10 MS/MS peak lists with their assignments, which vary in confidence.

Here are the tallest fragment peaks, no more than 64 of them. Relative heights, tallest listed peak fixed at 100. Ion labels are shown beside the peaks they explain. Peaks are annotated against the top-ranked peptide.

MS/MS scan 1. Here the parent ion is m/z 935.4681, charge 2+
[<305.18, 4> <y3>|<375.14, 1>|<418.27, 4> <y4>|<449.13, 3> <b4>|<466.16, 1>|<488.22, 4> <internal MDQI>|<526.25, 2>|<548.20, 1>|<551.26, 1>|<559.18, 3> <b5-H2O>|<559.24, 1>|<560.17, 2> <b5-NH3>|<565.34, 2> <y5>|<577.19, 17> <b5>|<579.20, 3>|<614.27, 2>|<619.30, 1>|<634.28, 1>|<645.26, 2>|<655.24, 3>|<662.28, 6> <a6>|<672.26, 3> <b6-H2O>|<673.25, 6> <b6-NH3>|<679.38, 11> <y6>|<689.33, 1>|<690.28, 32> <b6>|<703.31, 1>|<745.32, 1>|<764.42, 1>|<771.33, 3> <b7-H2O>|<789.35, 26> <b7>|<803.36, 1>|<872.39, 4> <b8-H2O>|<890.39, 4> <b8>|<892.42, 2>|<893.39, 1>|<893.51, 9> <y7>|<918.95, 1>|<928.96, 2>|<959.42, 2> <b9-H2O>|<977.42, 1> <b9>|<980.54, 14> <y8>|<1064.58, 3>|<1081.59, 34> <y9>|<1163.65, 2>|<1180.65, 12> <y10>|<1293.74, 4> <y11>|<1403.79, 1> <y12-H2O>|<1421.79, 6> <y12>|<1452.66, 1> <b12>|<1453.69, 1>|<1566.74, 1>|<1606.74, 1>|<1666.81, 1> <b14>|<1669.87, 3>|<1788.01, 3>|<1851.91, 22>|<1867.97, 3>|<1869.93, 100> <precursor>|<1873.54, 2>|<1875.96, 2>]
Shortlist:
- SDMDQIVTSK[+86.0368]NFLTGK [highly likely]
Calculated mass: 1868.9190 Da
Cleavages seen: 11 of 15
From protein: Protein Niban 1 (Niban1, Q3UW53)
Taxon: Mus musculus
Observed mass: 1868.922 Da

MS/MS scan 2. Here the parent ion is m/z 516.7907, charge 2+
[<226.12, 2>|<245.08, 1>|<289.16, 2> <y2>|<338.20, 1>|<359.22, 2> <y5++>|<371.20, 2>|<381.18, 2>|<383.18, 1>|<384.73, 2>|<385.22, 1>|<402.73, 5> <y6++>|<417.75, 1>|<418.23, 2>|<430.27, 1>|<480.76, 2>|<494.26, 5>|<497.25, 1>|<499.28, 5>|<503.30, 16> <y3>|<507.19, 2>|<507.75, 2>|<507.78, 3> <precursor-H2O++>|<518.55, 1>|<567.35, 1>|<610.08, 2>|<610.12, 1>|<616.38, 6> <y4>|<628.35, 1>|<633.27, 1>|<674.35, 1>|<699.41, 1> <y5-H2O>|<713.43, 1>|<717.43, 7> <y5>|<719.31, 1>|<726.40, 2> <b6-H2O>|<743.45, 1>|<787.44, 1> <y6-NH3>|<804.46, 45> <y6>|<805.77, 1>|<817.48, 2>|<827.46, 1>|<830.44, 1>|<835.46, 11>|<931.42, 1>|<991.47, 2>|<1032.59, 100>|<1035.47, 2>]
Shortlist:
- EVSTLK[+86.0368]NR [highly likely]
Calculated mass: 1031.5611 Da
Cleavages seen: 5 of 7
From protein: Myosin-10 (Myh10, Q61879)
Taxon: Mus musculus
Observed mass: 1031.567 Da

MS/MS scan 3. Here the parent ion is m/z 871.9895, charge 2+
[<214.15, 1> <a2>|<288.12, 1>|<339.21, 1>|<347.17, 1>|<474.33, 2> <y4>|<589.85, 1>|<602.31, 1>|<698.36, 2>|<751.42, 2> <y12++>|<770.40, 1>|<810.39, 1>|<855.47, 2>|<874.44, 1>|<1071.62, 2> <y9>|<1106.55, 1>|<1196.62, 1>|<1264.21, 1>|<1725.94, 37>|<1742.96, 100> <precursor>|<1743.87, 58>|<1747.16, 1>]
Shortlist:
- QISEK[+86.0368]HDVVFLITK [about even]
Observed mass: 1741.964 Da

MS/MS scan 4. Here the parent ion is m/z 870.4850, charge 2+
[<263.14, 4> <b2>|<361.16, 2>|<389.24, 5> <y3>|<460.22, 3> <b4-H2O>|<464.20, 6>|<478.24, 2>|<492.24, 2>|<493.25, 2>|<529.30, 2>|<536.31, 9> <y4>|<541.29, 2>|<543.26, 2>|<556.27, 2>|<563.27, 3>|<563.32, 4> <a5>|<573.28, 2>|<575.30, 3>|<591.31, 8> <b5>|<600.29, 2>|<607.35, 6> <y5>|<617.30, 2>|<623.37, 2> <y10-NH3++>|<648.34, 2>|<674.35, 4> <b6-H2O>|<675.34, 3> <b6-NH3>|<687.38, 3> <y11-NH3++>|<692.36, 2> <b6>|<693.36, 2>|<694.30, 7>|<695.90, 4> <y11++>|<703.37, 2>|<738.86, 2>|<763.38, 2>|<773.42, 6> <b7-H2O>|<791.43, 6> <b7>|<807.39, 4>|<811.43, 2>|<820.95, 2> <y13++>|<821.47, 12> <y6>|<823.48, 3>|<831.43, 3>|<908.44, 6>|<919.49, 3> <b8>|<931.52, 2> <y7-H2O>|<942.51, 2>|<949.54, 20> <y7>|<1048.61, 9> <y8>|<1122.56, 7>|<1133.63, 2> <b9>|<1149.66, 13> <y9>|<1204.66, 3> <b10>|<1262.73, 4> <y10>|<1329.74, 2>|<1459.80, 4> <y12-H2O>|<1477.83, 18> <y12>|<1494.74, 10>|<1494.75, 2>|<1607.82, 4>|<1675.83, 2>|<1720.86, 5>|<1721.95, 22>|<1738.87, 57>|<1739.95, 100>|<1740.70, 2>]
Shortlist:
- VYSQLTVQK[+86.0368]AFLEK [highly likely]
Calculated mass: 1738.9505 Da
Cleavages seen: 11 of 13
From protein: Epidermal growth factor receptor kinase substrate 8-like protein 2 (Eps8l2, Q99K30)
Taxon: Mus musculus
Observed mass: 1738.955 Da

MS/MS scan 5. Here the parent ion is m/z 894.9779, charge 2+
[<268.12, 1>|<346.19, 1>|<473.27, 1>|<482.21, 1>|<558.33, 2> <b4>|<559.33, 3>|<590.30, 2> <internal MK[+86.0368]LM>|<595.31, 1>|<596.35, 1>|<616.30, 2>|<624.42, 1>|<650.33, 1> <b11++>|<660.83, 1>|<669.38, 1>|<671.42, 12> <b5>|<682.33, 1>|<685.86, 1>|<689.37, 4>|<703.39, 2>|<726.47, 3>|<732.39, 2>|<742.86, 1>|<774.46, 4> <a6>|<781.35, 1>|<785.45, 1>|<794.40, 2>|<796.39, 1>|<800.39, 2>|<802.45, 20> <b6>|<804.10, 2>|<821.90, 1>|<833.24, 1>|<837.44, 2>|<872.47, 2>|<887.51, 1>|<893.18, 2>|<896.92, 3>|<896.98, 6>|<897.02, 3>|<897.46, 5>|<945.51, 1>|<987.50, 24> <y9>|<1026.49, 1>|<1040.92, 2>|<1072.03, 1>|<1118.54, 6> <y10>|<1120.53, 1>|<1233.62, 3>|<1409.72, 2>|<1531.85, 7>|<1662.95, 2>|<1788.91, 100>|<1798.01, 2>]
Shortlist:
- VLMK[+86.0368]LMPPDSTTIEK [about even]
Observed mass: 1787.941 Da

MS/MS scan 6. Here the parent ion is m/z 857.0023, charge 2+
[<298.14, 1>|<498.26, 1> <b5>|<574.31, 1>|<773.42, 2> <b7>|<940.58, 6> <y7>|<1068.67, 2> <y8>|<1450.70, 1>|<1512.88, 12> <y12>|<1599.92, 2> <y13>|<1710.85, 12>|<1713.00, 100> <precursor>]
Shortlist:
- ISPEAFKPLVK[+86.0368]LER [less likely]
Observed mass: 1711.990 Da

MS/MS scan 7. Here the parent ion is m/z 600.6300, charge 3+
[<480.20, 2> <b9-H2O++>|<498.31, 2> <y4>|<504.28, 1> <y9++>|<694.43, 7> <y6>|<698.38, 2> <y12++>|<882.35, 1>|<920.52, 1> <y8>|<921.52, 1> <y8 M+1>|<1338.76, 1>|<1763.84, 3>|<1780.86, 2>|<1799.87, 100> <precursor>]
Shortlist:
- SDDSK[+86.0368]SSSPEPVTHLK [about even]
Observed mass: 1798.868 Da

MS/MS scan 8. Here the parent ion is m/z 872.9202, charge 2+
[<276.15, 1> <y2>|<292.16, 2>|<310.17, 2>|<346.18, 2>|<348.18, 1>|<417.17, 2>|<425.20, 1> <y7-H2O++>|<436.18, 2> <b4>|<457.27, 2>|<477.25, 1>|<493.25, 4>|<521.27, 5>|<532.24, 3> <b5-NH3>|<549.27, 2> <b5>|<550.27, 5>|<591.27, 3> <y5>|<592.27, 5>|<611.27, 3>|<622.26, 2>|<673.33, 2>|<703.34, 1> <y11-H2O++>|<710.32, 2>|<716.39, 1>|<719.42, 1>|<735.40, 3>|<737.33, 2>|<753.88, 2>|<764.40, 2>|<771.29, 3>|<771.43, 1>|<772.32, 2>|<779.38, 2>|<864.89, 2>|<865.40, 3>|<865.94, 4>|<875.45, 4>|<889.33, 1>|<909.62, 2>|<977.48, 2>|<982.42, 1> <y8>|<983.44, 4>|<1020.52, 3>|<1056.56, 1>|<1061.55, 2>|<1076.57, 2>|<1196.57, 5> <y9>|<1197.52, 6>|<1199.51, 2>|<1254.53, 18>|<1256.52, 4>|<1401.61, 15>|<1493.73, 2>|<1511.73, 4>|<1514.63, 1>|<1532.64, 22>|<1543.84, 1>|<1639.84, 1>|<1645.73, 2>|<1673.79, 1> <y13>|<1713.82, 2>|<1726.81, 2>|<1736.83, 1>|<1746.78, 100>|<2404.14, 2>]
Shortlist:
- AYSNIK[+86.0368]DYIDEAEK [less likely]
- AYSNIKDYIDEAEK[+86.0368] [less likely]
Observed mass: 1743.826 Da

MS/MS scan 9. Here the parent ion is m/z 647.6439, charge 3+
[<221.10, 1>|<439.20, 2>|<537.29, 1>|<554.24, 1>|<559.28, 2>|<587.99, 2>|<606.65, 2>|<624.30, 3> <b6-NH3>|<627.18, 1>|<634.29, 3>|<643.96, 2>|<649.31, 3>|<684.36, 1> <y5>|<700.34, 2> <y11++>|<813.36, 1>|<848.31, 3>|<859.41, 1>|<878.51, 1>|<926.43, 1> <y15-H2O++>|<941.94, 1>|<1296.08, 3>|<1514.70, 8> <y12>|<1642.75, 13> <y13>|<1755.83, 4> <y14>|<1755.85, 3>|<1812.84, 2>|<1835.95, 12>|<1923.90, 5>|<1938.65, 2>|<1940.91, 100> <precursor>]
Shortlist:
- ANIQDVEKDEDGK[+86.0368]EHK [less likely]
- ANIQDVEKDEDGKEHK[+86.0368] [less likely]
Observed mass: 1939.910 Da

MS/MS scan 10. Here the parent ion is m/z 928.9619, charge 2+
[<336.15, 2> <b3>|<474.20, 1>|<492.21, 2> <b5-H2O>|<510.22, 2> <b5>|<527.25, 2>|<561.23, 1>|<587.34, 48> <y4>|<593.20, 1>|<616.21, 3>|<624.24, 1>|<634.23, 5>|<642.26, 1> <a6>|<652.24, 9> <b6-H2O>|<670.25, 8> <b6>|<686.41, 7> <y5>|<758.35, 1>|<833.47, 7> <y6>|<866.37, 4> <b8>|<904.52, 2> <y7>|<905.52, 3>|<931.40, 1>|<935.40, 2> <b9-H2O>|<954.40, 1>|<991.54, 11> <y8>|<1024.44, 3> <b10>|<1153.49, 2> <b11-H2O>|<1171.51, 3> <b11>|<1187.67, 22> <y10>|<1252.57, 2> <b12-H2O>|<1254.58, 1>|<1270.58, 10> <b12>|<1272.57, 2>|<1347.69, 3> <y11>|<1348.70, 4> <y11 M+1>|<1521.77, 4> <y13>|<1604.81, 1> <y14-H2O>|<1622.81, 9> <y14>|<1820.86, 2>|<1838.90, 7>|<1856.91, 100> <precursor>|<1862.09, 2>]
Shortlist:
- SFTSSC[+57.0215]PVSAFVPK[+86.0368]EK [highly likely]
Calculated mass: 1855.9026 Da
Cleavages seen: 9 of 15
From protein: Oxaloacetate tautomerase FAHD1, mitochondrial (Fahd1, Q8R0F8)
Taxon: Mus musculus
Observed mass: 1855.909 Da

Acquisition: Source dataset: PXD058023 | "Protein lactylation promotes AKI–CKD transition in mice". Taxon: Mus musculus. Digestion: trypsin. Measured on timsTOF Pro. The software merged each recognised isotope cluster into one peak at charge 1.